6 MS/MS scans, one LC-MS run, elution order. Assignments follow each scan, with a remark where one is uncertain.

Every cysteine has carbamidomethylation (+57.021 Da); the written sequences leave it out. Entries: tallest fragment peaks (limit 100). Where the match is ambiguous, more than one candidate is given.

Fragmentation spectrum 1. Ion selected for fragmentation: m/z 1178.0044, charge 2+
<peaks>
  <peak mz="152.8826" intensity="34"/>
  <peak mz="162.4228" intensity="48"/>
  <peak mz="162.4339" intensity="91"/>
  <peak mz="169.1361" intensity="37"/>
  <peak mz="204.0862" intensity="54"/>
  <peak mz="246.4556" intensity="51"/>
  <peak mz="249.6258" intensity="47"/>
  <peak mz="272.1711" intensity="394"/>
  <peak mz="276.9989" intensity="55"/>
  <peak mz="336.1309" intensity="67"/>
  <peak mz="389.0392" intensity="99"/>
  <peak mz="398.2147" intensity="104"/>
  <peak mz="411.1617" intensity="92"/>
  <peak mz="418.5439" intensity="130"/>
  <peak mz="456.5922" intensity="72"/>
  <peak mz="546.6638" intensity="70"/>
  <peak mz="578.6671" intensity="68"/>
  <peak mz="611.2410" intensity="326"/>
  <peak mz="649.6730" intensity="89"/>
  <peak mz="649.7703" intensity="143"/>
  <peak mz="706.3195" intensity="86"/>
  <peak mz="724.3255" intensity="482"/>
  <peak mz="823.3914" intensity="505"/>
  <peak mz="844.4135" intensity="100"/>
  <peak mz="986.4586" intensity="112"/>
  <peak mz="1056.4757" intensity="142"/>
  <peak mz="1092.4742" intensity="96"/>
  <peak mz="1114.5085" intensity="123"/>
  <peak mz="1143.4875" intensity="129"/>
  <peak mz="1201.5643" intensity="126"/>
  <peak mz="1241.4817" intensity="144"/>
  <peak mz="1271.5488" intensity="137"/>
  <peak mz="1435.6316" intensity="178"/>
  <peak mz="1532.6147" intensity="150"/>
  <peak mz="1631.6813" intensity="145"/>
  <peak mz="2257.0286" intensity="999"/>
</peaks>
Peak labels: 272.1711 y(2) +PR, 1241.4817 y(11), 1532.6147 y(13) +YQ, 1631.6813 y(14) +V, 411.1617 b(4), 611.2410 b(6) +AE, 724.3255 b(7) +I, 823.3914 b(8) +V, 986.4586 b(9) +Y, 1114.5085 b(10) +Q, 1201.5643 b(11) +S, 398.2147 y(4)-H3PO4, 1056.4757 y(10)-H3PO4, 1271.5488 y(12)-H3PO4, 336.1309 b(3)-H2O, 706.3195 b(7)-H2O
Putative IDs:
- TDHGAEIVYQSPDISMDGS[+79.9663]PR - 98%

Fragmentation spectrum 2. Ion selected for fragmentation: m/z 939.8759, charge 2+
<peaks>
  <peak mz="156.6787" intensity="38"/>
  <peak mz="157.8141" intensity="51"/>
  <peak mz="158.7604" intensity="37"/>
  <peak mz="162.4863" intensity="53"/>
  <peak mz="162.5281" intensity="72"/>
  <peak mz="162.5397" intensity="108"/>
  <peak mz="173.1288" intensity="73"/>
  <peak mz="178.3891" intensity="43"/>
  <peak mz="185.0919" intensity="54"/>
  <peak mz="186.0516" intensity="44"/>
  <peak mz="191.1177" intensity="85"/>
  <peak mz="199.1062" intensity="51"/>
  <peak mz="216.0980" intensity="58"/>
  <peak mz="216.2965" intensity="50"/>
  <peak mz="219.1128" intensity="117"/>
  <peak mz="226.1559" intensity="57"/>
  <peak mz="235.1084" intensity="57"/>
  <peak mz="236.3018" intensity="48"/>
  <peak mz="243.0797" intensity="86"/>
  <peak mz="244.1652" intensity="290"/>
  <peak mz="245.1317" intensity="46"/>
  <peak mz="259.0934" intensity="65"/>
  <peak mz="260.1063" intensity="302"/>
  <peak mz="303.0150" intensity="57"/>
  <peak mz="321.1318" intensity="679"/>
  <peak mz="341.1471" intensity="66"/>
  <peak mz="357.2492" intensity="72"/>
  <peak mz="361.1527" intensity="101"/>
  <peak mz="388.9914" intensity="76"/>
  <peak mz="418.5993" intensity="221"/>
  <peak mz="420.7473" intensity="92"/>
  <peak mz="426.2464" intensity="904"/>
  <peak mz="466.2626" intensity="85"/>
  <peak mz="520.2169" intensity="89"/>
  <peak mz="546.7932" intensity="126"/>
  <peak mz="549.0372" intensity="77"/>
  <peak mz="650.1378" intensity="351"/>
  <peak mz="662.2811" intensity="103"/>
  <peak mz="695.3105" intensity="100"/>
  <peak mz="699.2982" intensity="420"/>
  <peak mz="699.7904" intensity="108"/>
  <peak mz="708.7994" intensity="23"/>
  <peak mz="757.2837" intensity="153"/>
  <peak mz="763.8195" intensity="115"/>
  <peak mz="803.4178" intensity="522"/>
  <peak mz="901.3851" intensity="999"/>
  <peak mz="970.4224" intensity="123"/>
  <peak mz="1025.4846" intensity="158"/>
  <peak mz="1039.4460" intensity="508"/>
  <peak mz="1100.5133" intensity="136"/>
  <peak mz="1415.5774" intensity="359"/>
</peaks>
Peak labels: 426.2464 y(4), 901.3851 y(8), 757.2837 y(14)^2+, 219.1128 b(2) +FA, 803.4178 y(8)-H3PO4, 970.4224 y(9)-H3PO4, 1415.5774 y(14)-H3PO4, 191.1177 a(2)
Putative IDs:
- FAFPSSSSS[+79.9663]PPNS[+79.9663]PGPR - 70%
- FAFPSSS[+79.9663]SSPPNS[+79.9663]PGPR - 5%
- FAFPS[+79.9663]SSSSPPNS[+79.9663]PGPR - 5%
- FAFPSS[+79.9663]SSSPPNS[+79.9663]PGPR - 5%

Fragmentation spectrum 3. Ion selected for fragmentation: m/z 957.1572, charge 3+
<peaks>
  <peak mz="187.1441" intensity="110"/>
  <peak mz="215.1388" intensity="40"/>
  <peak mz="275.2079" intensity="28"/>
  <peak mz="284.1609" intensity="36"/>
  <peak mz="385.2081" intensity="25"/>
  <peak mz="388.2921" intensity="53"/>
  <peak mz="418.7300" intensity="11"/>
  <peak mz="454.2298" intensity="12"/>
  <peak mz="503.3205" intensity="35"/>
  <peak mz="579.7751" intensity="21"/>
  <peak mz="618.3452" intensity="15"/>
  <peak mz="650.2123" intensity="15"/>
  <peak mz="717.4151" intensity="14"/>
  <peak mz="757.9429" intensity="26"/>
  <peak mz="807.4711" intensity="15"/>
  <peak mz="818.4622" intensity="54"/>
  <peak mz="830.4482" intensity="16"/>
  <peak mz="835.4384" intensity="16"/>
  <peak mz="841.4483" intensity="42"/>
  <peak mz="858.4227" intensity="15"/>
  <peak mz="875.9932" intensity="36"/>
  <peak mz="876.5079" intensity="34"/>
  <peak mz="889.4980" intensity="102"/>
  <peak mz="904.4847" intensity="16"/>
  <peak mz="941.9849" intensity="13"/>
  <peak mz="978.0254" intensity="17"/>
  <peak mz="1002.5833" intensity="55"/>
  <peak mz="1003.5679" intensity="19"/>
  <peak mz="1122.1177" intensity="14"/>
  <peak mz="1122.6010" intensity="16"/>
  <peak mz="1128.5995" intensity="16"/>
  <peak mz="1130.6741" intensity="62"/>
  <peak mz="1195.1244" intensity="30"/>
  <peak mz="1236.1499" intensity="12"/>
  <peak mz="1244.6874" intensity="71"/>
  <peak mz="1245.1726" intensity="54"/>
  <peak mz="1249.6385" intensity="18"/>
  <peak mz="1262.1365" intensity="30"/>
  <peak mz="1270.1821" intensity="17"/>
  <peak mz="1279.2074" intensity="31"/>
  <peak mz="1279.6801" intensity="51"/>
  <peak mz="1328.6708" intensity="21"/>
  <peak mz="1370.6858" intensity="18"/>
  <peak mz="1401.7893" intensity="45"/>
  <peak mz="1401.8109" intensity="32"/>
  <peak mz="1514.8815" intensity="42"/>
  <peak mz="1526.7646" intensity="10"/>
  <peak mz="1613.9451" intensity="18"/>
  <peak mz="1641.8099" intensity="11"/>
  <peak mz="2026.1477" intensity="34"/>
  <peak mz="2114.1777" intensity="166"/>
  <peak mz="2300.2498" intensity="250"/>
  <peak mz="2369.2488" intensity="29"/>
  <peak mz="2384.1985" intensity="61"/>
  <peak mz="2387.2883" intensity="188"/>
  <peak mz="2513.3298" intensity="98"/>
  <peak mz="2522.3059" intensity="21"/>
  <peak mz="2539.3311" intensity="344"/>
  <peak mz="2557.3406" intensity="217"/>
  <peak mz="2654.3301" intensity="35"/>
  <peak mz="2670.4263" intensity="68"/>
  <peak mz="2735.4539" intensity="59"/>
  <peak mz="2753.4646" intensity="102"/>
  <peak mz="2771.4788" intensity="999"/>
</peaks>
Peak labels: 275.2079 y(2) +KK, 388.2921 y(3) +I, 503.3205 y(4) +D, 618.3452 y(5) +D, 717.4151 y(6) +V, 818.4622 y(7) +T, 889.4980 y(8) +A, 1002.5833 y(9) +L, 1130.6741 y(10) +K, 1401.7893 y(13) +GVD, 1514.8815 y(14) +L, 757.9429 y(14)^2+, 1613.9451 y(15) +V, 807.4711 y(15)^2+, 2114.1777 y(19), 1122.1177 y(20)^2+ +E, 2300.2498 y(21) +G, 2387.2883 y(22) +S, 215.1388 b(2) +TL, 1236.1499 y(23)-NH3^2+, 2557.3406 y(24)-H3PO4, 2670.4263 y(25)-H3PO4, 284.1609 b(3)-H3PO4, 385.2081 b(4)-H3PO4, 858.4227 b(9)-H3PO4, 579.7751 b(11)-H3PO4^2+, 1370.6858 b(13)-H3PO4, 1641.8099 b(16)-H3PO4, 2384.1985 b(23)-H3PO4, 187.1441 a(2)
Putative IDs:
- TLS[+79.9663]TSGESLYHVLGVDKLATVDDIKK - 75%
- TLST[+79.9663]SGESLYHVLGVDKLATVDDIKK - 10%
- TLSTS[+79.9663]GESLYHVLGVDKLATVDDIKK - 10%

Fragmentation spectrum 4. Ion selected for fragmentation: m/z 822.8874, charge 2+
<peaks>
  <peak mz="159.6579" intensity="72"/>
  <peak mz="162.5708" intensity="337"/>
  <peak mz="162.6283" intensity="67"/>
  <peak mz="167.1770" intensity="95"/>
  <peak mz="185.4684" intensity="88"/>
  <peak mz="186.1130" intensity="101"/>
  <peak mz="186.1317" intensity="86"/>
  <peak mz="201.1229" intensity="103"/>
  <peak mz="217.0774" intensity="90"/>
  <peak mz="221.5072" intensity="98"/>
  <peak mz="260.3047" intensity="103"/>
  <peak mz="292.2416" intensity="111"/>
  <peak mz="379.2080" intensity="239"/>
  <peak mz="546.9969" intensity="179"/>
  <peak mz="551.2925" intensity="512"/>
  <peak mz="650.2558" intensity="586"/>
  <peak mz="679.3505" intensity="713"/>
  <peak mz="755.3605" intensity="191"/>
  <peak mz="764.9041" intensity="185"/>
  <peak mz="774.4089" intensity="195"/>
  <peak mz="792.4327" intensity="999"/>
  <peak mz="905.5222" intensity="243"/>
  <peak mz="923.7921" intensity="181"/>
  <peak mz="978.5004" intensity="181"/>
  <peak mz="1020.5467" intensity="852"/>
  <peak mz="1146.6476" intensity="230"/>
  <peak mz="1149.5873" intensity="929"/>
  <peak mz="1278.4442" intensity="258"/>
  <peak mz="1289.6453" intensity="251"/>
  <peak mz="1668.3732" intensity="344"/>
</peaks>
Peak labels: 379.2080 y(3) +GFR, 551.2925 y(5) +TA, 679.3505 y(6) +Q, 792.4327 y(7) +L, 905.5222 y(8) +L, 1020.5467 y(9) +D, 1149.5873 y(10) +E, 1289.6453 y(12)-H3PO4, 755.3605 b(8)-H3PO4, 201.1229 internal SL
Putative IDs:
- GSLS[+79.9663]AEDLLQTAGFR - 90%
- GS[+79.9663]LSAEDLLQTAGFR - 5%

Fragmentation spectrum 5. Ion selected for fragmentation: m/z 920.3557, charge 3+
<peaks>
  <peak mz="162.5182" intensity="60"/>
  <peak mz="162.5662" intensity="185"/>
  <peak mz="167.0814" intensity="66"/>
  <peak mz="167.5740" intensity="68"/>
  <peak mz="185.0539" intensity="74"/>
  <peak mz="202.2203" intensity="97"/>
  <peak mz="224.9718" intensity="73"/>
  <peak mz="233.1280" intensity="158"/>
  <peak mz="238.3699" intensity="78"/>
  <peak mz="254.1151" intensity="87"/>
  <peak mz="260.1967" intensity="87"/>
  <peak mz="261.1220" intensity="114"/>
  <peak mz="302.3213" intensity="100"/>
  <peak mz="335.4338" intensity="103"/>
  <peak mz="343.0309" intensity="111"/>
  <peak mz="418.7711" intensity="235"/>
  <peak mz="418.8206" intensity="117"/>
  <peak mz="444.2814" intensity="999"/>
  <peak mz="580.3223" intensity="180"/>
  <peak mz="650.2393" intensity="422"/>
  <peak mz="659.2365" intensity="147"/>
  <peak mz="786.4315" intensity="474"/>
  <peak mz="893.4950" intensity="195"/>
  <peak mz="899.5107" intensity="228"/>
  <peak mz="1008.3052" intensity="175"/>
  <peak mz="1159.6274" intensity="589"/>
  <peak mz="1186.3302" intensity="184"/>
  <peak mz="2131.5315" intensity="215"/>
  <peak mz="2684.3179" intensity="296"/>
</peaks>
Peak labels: 260.1967 y(2) +IK, 444.2814 y(4) +PS, 786.4315 y(7) +ENV, 899.5107 y(8) +I, 1159.6274 y(10) +PY, 580.3223 y(10)^2+, 233.1280 internal PY-CO, 261.1220 internal PY
Putative IDs:
- QGS[+79.9663]IDSDMEDS[+79.9663]DCPYIENVPSIK - 20%
- QGSIDS[+79.9663]DMEDS[+79.9663]DCPYIENVPSIK - 20%
- QGS[+79.9663]IDS[+79.9663]DMEDSDCPYIENVPSIK - 20%

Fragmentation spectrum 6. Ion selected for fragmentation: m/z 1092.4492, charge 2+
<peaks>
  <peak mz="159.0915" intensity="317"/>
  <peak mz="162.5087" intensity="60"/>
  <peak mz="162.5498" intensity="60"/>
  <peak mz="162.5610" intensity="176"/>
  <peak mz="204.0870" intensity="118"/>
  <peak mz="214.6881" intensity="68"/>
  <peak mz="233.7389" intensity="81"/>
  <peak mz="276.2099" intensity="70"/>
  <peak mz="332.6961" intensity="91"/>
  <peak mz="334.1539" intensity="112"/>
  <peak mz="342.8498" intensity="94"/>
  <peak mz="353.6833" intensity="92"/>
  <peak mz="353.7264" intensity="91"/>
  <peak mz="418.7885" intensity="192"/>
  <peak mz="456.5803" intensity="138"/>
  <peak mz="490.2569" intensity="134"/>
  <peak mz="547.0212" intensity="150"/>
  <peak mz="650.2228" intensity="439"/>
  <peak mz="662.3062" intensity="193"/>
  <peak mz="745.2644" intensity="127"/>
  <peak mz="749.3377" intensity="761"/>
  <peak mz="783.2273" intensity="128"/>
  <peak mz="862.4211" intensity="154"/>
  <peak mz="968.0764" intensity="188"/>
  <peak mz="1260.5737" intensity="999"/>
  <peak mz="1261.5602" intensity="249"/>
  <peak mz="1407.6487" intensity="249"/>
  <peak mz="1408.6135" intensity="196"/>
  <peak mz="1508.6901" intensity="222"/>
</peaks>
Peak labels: 490.2569 y(4), 662.3062 y(6) +GD, 749.3377 y(7) +S, 862.4211 y(8) +L, 1260.5737 y(13)-H3PO4, 1407.6487 y(14)-H3PO4, 1508.6901 y(15)-H3PO4, 334.1539 internal FW, 159.0915 imm. W
Putative IDs:
- DFWETFGS[+79.9663]NSALSGDSVER - 45%
- DFWETFGSNS[+79.9663]ALSGDSVER - 40%

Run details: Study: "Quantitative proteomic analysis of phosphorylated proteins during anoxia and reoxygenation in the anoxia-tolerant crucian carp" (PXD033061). This sample is of Carassius carassius origin. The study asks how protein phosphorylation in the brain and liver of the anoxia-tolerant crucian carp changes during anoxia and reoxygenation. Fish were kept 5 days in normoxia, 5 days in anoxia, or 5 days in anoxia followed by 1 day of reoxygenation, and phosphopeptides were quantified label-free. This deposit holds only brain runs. Sample conditions: material: brain; extract: phosphopeptides (TiO2 enrichment). Proteins were subjected to digestion with trypsin. Measured on Q Exactive.